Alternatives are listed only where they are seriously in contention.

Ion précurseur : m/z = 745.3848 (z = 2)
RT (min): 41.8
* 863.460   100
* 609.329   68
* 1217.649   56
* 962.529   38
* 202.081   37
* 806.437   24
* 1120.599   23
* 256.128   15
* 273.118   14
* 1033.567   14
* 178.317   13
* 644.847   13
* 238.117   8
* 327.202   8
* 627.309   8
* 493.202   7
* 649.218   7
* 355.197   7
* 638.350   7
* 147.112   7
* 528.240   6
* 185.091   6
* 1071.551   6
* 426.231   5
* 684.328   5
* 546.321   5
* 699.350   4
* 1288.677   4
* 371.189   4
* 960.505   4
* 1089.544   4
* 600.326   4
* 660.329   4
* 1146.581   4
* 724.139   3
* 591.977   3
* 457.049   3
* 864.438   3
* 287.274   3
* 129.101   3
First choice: SNAPSAVGPYSQAIK
P(correct): 99%
PTMs: none
Chemical formula: C65H104N18O22
Calculated monoisotopic mass: 1488.7573 Da
Precursor mass error: -1.5 ppm
Share of listed intensity explained: 84%
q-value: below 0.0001
What each peak is:
* 863.460   100 <y(8)+>
* 609.329   68 <y(12)++>
* 1217.649   56 <y(12)+>
* 962.529   38 <y(9)+>
* 202.081   37 <b(2)+>
* 806.437   24 <y(7)+>
* 1120.599   23 <y(11)+>
* 256.128   15 <internal APS>
* 273.118   14 <b(3)+>
* 1033.567   14 <y(10)+>
* 178.317   13 <?>
* 644.847   13 <y(13)++>
* 238.117   8 <internal APS-H2O>
* 327.202   8 <?>
* 627.309   8 <b(7)+>
* 493.202   7 <?>
* 649.218   7 <?>
* 355.197   7 <internal PSAV>
* 638.350   7 <?>
* 147.112   7 <y(1)+>
* 528.240   6 <b(6)+>
* 185.091   6 <internal PS>
* 1071.551   6 <?>
* 426.231   5 <?>
* 684.328   5 <b(8)+>
* 546.321   5 <y(5)+>
* 699.350   4 <?>
* 1288.677   4 <y(13)+>
* 371.189   4 <?>
* 960.505   4 <?>
* 1089.544   4 <?>
* 600.326   4 <y(12)-H2O++>
* 660.329   4 <internal PYSQAI>
* 1146.581   4 <?>
* 724.139   3 <?>
* 591.977   3 <?>
* 457.049   3 <?>
* 864.438   3 <?>
* 287.274   3 <?>
* 129.101   3 <y(1)-H2O+>

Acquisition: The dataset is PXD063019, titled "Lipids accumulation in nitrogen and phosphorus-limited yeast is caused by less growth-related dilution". Species in the dataset: Yarrowia lipolytica and Rhodotorula toruloides. Conditions of this sample: strain: IFO0880; material: cells; method: label-free data-dependent acquisition, Orbitrap Fusion Lumos. Cleavage enzyme: trypsin. The peptide ions were fragmented by HCD.